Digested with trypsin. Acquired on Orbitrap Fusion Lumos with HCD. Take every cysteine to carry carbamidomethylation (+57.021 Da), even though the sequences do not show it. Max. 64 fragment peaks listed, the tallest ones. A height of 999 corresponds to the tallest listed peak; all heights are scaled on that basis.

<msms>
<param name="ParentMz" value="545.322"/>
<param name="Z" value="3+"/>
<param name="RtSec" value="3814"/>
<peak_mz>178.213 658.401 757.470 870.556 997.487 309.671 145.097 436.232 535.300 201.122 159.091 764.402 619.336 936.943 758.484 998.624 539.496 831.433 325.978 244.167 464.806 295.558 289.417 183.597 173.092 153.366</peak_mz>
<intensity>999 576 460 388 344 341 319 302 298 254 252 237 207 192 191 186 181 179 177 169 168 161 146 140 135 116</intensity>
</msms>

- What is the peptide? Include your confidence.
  {"HLANVTQLVK[+114.0429]QLR": 0.99}

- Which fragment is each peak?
  658.401 -> y4, 757.470 -> y5, 870.556 -> y6, 436.232 -> b4, 535.300 -> b5, 764.402 -> b7, 309.671 -> b6-H2O++

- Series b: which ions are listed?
  b4, b5 and b7.